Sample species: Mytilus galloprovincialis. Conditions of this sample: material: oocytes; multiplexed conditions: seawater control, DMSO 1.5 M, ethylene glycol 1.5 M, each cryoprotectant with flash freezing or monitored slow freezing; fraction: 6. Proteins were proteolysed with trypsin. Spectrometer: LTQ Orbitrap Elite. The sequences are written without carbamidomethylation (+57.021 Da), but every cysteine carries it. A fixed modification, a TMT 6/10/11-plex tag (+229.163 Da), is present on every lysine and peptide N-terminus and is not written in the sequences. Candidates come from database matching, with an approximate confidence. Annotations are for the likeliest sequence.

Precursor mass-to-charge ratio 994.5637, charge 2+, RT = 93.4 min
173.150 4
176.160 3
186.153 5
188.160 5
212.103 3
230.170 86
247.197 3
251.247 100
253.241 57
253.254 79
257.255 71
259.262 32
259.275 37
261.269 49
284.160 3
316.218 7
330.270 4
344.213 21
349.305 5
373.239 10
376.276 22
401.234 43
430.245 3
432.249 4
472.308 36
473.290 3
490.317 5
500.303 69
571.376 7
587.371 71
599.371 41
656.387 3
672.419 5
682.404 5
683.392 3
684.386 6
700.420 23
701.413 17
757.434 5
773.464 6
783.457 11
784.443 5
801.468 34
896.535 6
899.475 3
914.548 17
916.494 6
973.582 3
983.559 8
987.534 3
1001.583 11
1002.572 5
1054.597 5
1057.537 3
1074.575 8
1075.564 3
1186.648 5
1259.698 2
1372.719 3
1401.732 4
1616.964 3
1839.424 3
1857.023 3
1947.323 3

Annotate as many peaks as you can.
376.276 [y1], 490.317 [y2], 587.371 [y3], 701.413 [y4], 987.534 [y7], 1074.575 [y8], 344.213 [b1], 401.234 [b2], 500.303 [b3], 599.371 [b4], 700.420 [b5], 801.468 [b6], 914.548 [b7], 1001.583 [b8], 473.290 [y2-NH3], 684.386 [y4-NH3], 899.475 [y6-NH3], 1057.537 [y8-NH3], 1372.719 [y11-NH3], 682.404 [b5-H2O], 683.392 [b5-NH3], 783.457 [b6-H2O], 784.443 [b6-NH3], 896.535 [b7-H2O], 316.218 [a1], 373.239 [a2], 472.308 [a3], 571.376 [a4], 672.419 [a5], 973.582 [a8], 212.103 [internal-NP], 230.170 [tag ion]

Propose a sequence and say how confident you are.
NGVVTTISANTNPNK, very strong, 99%

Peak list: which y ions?
y1, y2, y3, y4, y7 and y8.

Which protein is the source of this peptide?
Hemicentin (MGAL_10B047027, A0A8B6FU41), residues 1382 to 1396.